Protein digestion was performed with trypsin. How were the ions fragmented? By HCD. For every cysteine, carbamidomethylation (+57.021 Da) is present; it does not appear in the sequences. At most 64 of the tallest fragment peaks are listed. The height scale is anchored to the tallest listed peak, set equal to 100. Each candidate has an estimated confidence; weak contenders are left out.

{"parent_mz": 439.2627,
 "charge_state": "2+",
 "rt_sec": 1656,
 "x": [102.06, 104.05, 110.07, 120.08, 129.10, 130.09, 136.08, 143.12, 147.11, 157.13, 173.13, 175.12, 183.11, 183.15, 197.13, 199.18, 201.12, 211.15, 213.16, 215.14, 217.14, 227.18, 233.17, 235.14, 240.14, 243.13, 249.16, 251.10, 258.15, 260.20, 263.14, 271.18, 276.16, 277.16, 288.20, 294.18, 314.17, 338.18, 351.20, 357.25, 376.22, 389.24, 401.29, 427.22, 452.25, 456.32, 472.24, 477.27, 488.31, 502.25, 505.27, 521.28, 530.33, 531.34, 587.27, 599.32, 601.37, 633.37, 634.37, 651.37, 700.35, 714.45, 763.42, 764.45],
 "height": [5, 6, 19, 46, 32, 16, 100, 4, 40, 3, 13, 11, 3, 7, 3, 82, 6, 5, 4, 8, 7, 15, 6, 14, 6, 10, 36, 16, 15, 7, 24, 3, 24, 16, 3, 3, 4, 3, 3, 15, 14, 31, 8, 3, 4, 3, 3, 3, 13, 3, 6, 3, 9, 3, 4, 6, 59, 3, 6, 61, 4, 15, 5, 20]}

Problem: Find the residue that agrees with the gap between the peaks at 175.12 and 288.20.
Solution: Gap: 113.08 | Match: leucine or isoleucine (L/I) | Residue mass: 113.08

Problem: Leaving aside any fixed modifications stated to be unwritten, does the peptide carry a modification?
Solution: No, none.

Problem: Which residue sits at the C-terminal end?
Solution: R (arginine).

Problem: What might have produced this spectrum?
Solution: YLAEIIR (99%)

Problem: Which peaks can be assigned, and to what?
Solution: 102.06 Imm-E; 136.08 Imm-Y; 175.12 y1; 249.16 a2; 271.18 y2-NH3; 277.16 b2; 288.20 y2; 314.17 LAE internal; 401.29 y3; 530.33 y4; 601.37 y5; 714.45 y6

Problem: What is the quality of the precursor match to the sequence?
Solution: The m/z calculates to 439.2607, so the error is +4.5 ppm.

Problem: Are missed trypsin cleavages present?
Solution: No, none.